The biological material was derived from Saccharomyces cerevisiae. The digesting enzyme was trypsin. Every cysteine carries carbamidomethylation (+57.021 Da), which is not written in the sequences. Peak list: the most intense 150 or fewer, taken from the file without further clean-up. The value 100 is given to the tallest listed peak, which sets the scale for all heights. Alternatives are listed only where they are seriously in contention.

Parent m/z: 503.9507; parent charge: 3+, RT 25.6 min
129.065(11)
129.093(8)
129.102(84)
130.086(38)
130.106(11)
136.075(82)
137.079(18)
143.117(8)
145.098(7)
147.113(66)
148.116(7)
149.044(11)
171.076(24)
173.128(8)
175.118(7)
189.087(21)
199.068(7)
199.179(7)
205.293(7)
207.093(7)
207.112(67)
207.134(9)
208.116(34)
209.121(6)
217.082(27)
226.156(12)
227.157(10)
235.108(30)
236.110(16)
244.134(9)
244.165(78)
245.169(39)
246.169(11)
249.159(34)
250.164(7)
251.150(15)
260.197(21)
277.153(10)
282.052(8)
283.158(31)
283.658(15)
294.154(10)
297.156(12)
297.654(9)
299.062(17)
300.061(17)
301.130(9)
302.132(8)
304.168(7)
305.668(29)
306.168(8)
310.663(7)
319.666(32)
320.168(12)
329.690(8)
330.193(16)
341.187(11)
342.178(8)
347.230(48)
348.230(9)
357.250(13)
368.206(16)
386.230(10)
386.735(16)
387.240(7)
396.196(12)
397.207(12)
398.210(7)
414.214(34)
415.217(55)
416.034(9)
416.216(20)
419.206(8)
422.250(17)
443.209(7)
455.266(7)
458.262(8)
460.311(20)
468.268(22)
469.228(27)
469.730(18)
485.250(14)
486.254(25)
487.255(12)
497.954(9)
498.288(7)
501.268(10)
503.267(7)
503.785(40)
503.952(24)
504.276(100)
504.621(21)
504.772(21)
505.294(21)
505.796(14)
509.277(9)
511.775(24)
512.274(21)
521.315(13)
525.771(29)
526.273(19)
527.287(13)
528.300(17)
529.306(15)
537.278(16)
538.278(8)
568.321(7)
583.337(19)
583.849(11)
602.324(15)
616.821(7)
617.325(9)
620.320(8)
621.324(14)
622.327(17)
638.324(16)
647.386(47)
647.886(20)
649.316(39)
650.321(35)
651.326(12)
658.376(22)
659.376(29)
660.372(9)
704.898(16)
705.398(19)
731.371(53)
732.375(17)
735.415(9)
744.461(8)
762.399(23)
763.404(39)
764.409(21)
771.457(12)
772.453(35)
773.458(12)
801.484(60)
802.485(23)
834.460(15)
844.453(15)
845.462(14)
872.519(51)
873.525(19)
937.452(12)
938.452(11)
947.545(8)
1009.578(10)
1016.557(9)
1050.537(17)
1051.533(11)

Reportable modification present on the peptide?
Negative.

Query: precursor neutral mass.
1508.830 Da, the result of (m/z minus 1.00728) times 3.

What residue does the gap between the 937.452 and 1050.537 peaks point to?
The match is leucine or isoleucine (L/I): gap 113.085, residue mass 113.084.

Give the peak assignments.
y1-H2O (129.10) | y1 (147.11) | y8 (801.48) | y9 (872.52) | y3 (347.23) | y13++ (647.39) | y1-NH3 (130.09) | b6++ (319.67) | b11++ (525.77) | b10++ (469.23) | b2 (217.08) | precursor+++ (503.95) | y8 isotope (802.49) | a2 (189.09) | y2 (260.20) | y4 (460.31) | y13++ isotope (647.89) | y14++ isotope (705.40) | y9 isotope (873.53) | y12++ (583.34) | b11++ isotope (526.27) | b10++ isotope (469.73) | int. KGVH (422.25) | b11 (1050.54) | y14++ (704.90) | b6 (638.32) | b6++ isotope (320.17) | b10 (937.45) | b10 isotope (938.45) | y1-H2O isotope (130.11) | b11 isotope (1051.53) | b5 (501.27) | int. GVH (294.15) | y10 (1009.58) | y3 isotope (348.23) | b13-H2O++ isotope (617.33) | b6-H2O (620.32) | int. GGNL (342.18) | y7 (744.46) | b13-H2O++ (616.82) | y1 isotope (148.12) | b6-H2O++ (310.66)

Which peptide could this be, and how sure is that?
TDKGVHAGGNLISLK
Confidence: 99%

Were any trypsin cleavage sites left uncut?
The number of missed sites is 1: after K3.